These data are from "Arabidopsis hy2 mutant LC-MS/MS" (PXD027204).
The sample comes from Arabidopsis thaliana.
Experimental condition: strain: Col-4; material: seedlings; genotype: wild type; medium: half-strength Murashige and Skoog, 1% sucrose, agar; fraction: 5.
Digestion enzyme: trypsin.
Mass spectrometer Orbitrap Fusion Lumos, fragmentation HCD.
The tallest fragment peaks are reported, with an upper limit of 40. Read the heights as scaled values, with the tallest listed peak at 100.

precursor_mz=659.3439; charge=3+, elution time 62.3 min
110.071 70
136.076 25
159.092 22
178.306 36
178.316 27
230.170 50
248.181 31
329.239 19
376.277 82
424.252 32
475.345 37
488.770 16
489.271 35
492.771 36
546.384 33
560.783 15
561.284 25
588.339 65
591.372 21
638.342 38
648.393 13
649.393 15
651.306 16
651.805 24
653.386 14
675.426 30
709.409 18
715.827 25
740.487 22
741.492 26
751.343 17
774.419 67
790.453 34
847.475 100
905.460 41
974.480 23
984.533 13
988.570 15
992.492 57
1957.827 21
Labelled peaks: y6 at 847.48; y1 at 376.28; immonium H at 110.07; b4 at 774.42; b3 at 588.34; b6 at 992.49; cleaved tag at 230.17; b5 at 905.46; y2 at 475.35; y7++ at 492.77; b2 at 489.27; y5 at 790.45; y3 at 546.38; y4 at 675.43; b10++ at 715.83; b9++ isotope at 651.81; b6-H2O at 974.48; immonium W at 159.09; b11++ at 751.34; b9++ at 651.31; y7 at 984.53
Proposed peptide: (tmt)-QMVWMSHGDEAVK(tmt)
Probability correct: 0.99
Molecular formula: C81[13C]8H140N20[15N]2O24S2 | Monoisotopic mass: 1975.0061 Da | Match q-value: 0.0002